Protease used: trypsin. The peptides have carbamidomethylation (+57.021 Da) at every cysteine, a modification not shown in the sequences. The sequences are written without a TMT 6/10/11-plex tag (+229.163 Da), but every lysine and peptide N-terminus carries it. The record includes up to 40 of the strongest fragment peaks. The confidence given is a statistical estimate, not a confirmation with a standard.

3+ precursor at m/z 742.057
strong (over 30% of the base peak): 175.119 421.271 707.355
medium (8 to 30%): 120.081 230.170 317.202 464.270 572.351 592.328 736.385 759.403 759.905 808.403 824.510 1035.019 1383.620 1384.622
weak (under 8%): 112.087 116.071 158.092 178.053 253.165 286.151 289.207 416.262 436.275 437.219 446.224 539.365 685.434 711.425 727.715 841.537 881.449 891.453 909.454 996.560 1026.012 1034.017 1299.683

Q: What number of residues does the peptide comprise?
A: Length: 19 residues.

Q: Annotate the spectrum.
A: y1 at 175.119 | y3 at 416.262 | y5 at 572.351 | y7 at 841.537 | y7++ at 421.271 | y15++ at 759.403 | b1 at 317.202 | b2 at 464.270 | b3 at 592.328 | b4 at 707.355 | b5 at 808.403 | b6 at 909.454 | b12 at 1383.620 | y1-NH3 at 158.092 | y2-NH3 at 286.151 | y6-NH3 at 711.425 | y7-NH3 at 824.510 | y9-NH3 at 996.560 | a1 at 289.207 | a2 at 436.275 | parent-NH3+++ at 736.385 | imm(R-NH3) at 112.087 | imm(F) at 120.081 | tag ion at 230.170 | y15++ isotope at 759.905 | b12 isotope at 1384.622

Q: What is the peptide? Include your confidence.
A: SFQDTTGSGTGDLRGVIQR [0.99]

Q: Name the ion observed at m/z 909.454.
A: Assignment for m/z 909.454: b6, i.e. the first 6 residues (SFQDTT), charge 1+.

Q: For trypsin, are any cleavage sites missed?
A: missed=1; after R14.

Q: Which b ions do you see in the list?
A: b1, b2, b3, b4, b5, b6 and b12.

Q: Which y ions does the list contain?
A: y1, y3, y5, y7 and y15.